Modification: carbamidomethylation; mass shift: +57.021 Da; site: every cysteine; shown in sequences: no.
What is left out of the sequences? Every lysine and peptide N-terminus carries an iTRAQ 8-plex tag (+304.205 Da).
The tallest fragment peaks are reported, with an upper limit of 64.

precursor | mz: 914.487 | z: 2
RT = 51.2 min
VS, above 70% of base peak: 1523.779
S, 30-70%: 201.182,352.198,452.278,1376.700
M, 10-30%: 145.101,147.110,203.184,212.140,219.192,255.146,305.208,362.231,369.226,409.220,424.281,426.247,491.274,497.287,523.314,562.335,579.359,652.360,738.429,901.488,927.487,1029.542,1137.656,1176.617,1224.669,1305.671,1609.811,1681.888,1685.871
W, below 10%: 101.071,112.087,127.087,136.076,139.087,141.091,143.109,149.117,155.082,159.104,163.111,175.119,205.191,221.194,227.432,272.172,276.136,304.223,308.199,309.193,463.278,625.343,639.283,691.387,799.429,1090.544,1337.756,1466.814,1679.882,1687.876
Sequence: FAEFQYLQAGPPR 0.99
Modified residues: only the fixed ones | Monoisotopic mass: 1826.9622 Da | Intensity explained: 47% | Cleavages seen: 12 of 12 | Neutral mass: 1826.959 Da | Stretches of unproven order: none
Fragment assignments: 175.119 [y1] | 272.172 [y2] | 369.226 [y3] | 426.247 [y4] | 497.287 [y5] | 625.343 [y6] | 738.429 [y7] | 901.488 [y8] | 1029.542 [y9] | 1176.617 [y10] | 1305.671 [y11] | 1376.700 [y12] | 452.278 [b1] | 523.314 [b2] | 652.360 [b3] | 799.429 [b4] | 927.487 [b5] | 1090.544 [b6] | 255.146 [y2-NH3] | 352.198 [y3-NH3] | 409.220 [y4-NH3] | 424.281 [a1] | 127.087 [GP-CO internal] | 155.082 [GP internal] | 276.136 [FQ internal] | 101.071 [immonium Q] | 112.087 [immonium R-NH3] | 136.076 [immonium Y]

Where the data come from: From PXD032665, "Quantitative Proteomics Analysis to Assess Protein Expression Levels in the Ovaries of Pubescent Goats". The sample derives from Capra hircus. Sample conditions: strain: Anhui white goat; material: ovary; itraq mix: prepubertal and pubertal ovaries. The protein sample was treated with trypsin for digestion. The experiment used Q Exactive HF as its mass spectrometer.